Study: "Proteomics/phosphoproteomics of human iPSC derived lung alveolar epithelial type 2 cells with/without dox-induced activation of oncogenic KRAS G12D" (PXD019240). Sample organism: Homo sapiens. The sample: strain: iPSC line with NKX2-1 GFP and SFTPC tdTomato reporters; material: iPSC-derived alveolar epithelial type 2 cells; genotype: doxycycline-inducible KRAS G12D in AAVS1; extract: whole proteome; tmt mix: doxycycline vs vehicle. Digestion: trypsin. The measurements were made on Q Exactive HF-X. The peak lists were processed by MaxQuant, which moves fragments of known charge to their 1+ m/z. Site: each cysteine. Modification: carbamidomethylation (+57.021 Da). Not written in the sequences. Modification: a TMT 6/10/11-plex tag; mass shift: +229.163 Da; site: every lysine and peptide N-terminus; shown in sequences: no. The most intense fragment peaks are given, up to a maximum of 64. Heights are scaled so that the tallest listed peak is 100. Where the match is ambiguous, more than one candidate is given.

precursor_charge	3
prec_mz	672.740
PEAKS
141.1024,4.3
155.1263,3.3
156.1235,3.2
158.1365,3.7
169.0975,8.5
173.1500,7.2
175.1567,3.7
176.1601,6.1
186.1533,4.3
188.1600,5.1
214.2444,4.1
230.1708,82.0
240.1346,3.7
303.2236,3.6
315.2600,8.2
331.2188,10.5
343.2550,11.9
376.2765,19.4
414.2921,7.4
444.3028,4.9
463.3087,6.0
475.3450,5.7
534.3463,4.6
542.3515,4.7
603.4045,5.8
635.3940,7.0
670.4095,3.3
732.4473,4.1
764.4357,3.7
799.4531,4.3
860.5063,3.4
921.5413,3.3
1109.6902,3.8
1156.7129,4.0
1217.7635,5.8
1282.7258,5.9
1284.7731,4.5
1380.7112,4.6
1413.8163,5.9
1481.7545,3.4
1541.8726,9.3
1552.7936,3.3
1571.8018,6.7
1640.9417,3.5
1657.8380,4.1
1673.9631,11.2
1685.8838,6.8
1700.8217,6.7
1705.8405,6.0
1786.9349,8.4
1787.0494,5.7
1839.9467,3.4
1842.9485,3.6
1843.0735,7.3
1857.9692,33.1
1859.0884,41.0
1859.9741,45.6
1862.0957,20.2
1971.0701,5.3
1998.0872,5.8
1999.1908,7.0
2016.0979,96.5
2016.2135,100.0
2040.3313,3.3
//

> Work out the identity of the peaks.
- parent, 2016.2135
- whole tag, 230.1708
- y1, 376.2765
- b1, 343.2550
- y10, 1673.9631
- b9, 1541.8726
- a1, 315.2600
- b2, 414.2921
- b8, 1413.8163
- y3, 603.4045
- y6, 1217.7635
- y2, 475.3450
- b3, 542.3515
- b7, 1284.7731
- b5, 799.4531
- y4, 732.4473
- b6, 1156.7129
- b10, 1640.9417
- y5, 860.5063
- b4, 670.4095

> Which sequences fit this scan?
LAQQEKQEQVK (99%)